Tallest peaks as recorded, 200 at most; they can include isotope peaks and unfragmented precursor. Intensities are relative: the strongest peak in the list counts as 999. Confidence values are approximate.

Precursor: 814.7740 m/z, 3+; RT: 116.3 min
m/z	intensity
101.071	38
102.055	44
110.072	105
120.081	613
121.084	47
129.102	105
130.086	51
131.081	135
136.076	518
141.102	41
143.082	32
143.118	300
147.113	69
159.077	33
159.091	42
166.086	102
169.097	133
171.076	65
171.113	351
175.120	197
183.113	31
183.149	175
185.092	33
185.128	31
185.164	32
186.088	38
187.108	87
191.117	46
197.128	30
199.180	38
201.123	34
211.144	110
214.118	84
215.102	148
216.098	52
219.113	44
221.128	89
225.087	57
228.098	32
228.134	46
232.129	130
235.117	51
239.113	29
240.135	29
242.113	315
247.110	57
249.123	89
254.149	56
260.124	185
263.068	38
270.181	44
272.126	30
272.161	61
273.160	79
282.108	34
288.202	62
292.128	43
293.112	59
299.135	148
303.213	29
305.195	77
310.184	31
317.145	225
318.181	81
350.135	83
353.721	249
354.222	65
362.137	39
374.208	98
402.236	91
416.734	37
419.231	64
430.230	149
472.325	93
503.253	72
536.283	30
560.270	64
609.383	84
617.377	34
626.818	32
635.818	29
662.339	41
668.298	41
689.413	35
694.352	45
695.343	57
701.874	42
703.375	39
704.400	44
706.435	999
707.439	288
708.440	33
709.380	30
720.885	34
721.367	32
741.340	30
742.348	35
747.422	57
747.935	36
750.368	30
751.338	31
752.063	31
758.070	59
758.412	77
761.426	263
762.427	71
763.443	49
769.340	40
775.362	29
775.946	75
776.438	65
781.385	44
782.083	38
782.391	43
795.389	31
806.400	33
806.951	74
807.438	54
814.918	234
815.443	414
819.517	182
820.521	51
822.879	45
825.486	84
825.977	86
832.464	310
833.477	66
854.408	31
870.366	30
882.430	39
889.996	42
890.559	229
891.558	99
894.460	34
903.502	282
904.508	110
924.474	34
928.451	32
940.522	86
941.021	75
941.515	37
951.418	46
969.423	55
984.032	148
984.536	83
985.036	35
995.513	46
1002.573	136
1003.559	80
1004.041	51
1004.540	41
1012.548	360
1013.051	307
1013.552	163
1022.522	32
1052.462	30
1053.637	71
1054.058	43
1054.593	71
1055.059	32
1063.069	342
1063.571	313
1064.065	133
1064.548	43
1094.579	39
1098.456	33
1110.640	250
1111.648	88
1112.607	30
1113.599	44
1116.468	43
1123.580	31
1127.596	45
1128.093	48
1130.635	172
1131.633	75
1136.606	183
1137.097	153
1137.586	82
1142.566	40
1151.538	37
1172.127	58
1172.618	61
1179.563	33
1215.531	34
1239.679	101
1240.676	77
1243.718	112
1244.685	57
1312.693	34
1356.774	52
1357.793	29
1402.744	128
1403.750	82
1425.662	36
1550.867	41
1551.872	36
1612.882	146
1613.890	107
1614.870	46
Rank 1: VAFTGSTEVGHLIQVAAGSSNLKR - firm, 99%
PTMs: none
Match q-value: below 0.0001
Protein match: Aldehyde dehydrogenase, mitochondrial (Aldh2, P47738)
Location: 260-283
Residues whose order the peaks leave open: S20-L22
Fragment assignments: y1 at 175.120; y2 at 303.213; y5 at 617.377; y6 at 704.400; y7 at 761.426; y8 at 832.464; y8^2+ at 416.734; y9 at 903.502; y10 at 1002.573; y11 at 1130.635; y12 at 1243.718; y13 at 1356.774; y14^2+ at 747.422; y15 at 1550.867; y15^2+ at 775.946; y16^2+ at 825.486; y17^2+ at 889.996; y18^2+ at 940.522; y19^2+ at 984.032; y20^2+ at 1012.548; y21^2+ at 1063.069; y22^2+ at 1136.606; y22^3+ at 758.070; y23^2+ at 1172.127; b2 at 171.113; b3 at 318.181; b4 at 419.231; b13 at 1312.693; b14^2+ at 720.885; y11-H2O at 1112.607; y11-NH3 at 1113.599; y20-H2O^2+ at 1003.559; y20-NH3^2+ at 1004.041; y21-H2O^2+ at 1054.058; y22-H2O^2+ at 1127.596; b8-H2O at 775.362; a2 at 143.118; AGS internal at 216.098; imm. Q at 101.071; imm. E at 102.055; imm. H at 110.072; imm. F at 120.081; imm. F isotope at 121.084; y22^3+ isotope at 758.412; y7 isotope at 762.427; y9 isotope at 904.508; y18^2+ isotope at 941.021; y18^2+ 2nd isotope at 941.515; y19^2+ isotope at 984.536; y19^2+ 2nd isotope at 985.036; y20-NH3^2+ isotope at 1004.540; y20^2+ isotope at 1013.051; y20^2+ 2nd isotope at 1013.552; y21^2+ isotope at 1063.571; y21^2+ 2nd isotope at 1064.065; y22-H2O^2+ isotope at 1128.093; y11 isotope at 1131.633; y15 isotope at 1551.872

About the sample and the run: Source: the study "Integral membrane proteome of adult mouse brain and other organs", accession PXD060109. Species: Mus musculus. Experimental condition: genotype: wild type; material: lung; extract: integral membrane fraction (carbonate-extracted); time: adult. The sample was digested using trypsin.